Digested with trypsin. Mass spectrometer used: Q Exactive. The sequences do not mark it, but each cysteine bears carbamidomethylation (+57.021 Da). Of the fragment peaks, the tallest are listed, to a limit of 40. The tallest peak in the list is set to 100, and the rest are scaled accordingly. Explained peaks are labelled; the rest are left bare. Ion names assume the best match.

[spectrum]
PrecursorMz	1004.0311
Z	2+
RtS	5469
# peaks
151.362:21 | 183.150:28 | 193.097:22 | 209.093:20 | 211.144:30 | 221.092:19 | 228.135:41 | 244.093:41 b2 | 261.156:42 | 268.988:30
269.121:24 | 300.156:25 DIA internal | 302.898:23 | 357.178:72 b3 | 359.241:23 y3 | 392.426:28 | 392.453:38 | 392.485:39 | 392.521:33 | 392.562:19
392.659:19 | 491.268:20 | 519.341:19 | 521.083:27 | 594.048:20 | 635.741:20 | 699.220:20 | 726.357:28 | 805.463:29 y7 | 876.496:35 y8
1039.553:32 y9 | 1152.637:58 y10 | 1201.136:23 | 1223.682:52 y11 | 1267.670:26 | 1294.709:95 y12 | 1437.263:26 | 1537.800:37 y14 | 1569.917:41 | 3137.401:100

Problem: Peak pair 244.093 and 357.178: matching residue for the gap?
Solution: Taking the difference yields 113.085, in agreement with leucine or isoleucine (L/I), residue mass 113.084.

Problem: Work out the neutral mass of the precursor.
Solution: The value is 2006.048 Da, the product of (m/z − 1.00728) and 2.

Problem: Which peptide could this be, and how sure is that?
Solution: NELLNEAALYAAFLDIAR
Conf.: very strong, 99%

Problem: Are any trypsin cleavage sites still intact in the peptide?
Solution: Missed cleavages: none.